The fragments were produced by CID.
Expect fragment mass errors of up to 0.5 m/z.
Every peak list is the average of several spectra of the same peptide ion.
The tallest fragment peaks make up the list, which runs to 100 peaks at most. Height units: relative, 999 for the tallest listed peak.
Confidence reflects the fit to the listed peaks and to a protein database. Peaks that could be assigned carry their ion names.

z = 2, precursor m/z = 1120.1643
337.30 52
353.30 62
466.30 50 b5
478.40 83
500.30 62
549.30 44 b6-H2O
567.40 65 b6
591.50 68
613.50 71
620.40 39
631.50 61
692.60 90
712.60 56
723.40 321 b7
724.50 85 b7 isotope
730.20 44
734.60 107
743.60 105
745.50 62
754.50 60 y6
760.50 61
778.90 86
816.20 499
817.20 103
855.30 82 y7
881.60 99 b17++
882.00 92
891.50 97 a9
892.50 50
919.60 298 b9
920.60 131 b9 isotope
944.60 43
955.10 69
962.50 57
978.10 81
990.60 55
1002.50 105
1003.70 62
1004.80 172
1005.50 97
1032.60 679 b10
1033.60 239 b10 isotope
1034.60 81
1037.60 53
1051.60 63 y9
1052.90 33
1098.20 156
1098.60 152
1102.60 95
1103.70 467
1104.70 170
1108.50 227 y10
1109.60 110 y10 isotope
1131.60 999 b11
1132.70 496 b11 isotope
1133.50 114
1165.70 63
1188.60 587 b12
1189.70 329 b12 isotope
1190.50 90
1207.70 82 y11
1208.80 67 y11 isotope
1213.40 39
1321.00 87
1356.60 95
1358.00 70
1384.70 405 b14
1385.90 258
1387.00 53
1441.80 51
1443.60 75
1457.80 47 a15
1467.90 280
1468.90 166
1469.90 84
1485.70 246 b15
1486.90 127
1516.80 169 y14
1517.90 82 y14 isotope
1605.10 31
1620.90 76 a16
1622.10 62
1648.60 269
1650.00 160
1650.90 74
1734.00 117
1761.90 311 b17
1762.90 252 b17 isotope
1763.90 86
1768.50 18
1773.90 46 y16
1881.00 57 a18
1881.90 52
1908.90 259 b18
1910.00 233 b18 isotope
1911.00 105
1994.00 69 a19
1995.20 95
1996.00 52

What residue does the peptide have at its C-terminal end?
K = lysine.

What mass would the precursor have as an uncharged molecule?
It is 2238.314 Da, since (m/z − 1.00728) × 2 gives that value.

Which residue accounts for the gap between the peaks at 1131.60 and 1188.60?
The match is glycine (G): gap 57.00, residue mass 57.02.

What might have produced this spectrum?
#1 E(pyro)AGIITRPVLVGPVTYLFIAK (confidence 99%)

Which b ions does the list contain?
b5, b6, b7, b9, b10, b11, b12, b14, b15, b17 and b18.

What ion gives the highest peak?
That peak, m/z 1131.60, is b11: the first 11 residues (EAGIITRPVLV), charge 1+.